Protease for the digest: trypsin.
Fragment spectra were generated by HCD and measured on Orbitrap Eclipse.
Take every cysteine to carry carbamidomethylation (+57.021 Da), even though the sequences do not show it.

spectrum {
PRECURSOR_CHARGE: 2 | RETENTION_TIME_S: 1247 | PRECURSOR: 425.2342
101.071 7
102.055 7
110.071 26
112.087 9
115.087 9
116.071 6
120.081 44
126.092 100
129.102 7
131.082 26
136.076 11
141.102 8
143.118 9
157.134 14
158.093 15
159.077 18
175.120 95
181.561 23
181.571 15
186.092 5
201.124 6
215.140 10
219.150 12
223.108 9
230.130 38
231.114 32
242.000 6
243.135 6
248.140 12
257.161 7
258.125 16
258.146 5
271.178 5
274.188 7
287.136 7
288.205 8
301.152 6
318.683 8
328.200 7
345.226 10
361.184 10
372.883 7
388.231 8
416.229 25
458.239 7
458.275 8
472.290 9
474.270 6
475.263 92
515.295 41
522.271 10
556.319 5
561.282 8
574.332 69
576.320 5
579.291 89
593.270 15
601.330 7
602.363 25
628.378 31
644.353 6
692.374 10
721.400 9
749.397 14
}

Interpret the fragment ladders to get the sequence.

The precursor m/z of 425.2342 at charge 2+ translates to a neutral mass of 848.454 Da.

y series, read from the C-terminus, starting from water plus a proton (19.018):
y1 175.120: +156.102 = R
y2 274.188: +99.068 = V
y3 388.231: +114.043 = N
y4 475.263: +87.032 = S
y5 574.332: +99.069 = V
y6 721.400: +147.068 = F
Beyond the last y ion, up to the whole peptide (MH+): 128.06 = Q

Matched peptide: QFVSNVR. Calculated mass: 848.450 Da.

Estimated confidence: 99%
What each peak is:
- 175.120: y1 +R
- 274.188: y2 +V
- 388.231: y3 +N
- 475.263: y4 +S
- 574.332: y5 +V
- 721.400: y6 +F
- 158.093: y1-NH3
- 257.161: y2-NH3
- 458.239: y4-NH3
- 556.319: y5-H2O
- 258.125: b2-H2O
- 101.071: a1
- 248.140: a2
- 416.229: precursor-H2O++
- 301.152: internal-VSN
- 112.087: imm R-NH3
- 120.081: imm F